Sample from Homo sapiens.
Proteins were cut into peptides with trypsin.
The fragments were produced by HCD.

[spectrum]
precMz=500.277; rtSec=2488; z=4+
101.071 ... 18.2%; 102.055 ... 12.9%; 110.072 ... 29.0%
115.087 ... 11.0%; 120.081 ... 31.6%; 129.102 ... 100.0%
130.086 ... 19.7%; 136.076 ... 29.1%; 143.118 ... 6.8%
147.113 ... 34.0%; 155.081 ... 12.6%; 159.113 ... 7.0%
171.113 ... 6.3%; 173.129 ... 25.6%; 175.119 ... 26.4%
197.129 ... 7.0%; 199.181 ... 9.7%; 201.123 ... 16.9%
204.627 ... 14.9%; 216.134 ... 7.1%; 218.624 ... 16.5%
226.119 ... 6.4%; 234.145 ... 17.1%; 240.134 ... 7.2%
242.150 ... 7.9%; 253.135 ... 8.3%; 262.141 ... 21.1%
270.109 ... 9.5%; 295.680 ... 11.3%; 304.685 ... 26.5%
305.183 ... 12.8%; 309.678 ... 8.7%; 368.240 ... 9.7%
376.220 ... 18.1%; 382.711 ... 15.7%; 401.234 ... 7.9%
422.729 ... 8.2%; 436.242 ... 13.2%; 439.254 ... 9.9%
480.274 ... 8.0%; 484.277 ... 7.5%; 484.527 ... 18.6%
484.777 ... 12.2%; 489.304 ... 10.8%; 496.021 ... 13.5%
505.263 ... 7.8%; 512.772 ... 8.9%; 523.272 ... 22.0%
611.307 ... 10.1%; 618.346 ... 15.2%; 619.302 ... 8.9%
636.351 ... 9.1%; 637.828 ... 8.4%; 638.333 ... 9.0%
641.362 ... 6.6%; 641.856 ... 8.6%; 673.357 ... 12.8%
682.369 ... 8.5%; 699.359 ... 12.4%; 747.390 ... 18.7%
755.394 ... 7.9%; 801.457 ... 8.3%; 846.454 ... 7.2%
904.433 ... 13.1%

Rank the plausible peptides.
1. ARAHSIQIM[Oxidation]KVEEIAASK	99%

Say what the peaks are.
y1-H2O 129.10
y1 147.11
imm H 110.07
b5 523.27
b5^2 262.14
y1-NH3 130.09
y7 747.39
imm Q 101.07
y4 376.22
y2 234.15
b4^2 218.62
b7^2 382.71
y6 618.35
precursor-NH3^4 496.02
b4 436.24
imm E 102.06
y12-NH3^2 673.36
y3 305.18
y5 489.30
b8^2 439.25
b6 636.35
b9^2 512.77
y6^2 309.68
b12-NH3^2 682.37
b5-H2O^2 253.14
b13^2 755.39
b5-H2O 505.26
precursor-CH4SO^4 484.28
y8 846.45
y2-H2O 216.13